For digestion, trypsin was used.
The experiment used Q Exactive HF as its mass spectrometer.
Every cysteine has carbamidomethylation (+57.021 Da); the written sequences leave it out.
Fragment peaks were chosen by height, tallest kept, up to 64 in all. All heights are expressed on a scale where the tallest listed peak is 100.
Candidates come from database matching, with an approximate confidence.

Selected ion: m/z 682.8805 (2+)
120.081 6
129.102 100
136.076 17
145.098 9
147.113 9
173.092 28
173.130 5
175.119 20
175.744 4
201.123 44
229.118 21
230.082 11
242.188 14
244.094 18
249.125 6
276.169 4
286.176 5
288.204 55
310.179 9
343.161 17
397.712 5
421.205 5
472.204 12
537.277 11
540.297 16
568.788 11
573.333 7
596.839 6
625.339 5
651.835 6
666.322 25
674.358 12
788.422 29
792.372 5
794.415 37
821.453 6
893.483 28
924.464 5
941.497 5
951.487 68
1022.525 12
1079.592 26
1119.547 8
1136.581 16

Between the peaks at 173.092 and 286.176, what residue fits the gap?
The gap is 113.084, which matches leucine or isoleucine (L/I), residue mass 113.084.

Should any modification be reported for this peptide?
No, none.

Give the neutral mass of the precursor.
Subtract 1.00728 from the m/z and multiply the result by 2: 1363.746 Da.

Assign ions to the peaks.
175.119,y1 +R
288.204,y2 +L
573.333,y5 +GID
788.422,y7 +NT
951.487,y8 +Y
1079.592,y9 +K
540.297,y9++
596.839,y10++ +I
173.092,b2 +TA
286.176,b3 +I
145.098,a2
674.358,precursor-NH3++
136.076,immonium Y

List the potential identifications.
TAIKYNTGIDLR (high)
Looks chimeric with: NLDEVKENFTR (2+), giving y2 276.169, b3 343.161, b4 472.204, y4 537.277, y5 666.322, y6 794.415, y7 893.483, y8 1022.525